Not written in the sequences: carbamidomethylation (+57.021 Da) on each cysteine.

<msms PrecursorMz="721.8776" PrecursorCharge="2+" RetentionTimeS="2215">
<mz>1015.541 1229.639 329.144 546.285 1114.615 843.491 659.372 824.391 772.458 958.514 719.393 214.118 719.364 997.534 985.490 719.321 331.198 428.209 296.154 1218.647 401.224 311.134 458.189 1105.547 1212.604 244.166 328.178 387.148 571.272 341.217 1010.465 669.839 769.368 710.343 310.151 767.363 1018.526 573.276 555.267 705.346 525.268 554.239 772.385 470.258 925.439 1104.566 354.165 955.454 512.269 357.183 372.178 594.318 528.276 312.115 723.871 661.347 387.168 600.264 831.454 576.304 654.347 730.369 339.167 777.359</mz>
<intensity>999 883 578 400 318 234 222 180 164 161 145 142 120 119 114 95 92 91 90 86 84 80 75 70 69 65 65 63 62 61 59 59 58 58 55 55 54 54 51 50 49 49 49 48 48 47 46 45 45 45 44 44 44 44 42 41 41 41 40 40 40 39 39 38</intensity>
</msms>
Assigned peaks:
ion	m/z
y2	244.17
y3	331.20
y5	546.29
y6	659.37
y7	772.46
y8	843.49
y9	958.51
y10	1015.54
y11	1114.62
y12	1229.64
b2	214.12
b3	329.14
b4	428.21
b6	600.26
y5-18	528.28
y10-18	997.53
y12-17	1212.60
b3-18	311.13
b3-17	312.12
b8-17	767.36
int(DVGD)	387.15
Possible sequences: {"NVDVGDALISQSPK": "99%"}
PTMs: none
Formula: C61H103N17O23
Monoisotopic mass: 1441.7413 Da
Mass error: -0.4 ppm
Intensity explained: 65%
Cleavages seen: 10 of 13
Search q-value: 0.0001
Observed mass: 1441.741 Da
Stretches of unproven order: N1-V2, S10-Q11, P13-K14

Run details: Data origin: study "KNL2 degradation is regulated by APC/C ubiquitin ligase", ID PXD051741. Species of origin: Arabidopsis thaliana. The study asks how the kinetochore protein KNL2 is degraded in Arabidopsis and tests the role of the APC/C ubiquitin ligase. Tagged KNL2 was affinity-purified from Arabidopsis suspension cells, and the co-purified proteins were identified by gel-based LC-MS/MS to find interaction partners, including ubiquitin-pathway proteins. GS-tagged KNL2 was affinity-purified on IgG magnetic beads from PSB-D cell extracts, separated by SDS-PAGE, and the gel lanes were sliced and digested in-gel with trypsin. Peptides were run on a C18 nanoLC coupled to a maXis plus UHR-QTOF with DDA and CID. Conditions of this sample: extract: IgG bead affinity purification, in-gel tryptic digest. The proteins underwent trypsin digestion. MS instrument: maXis.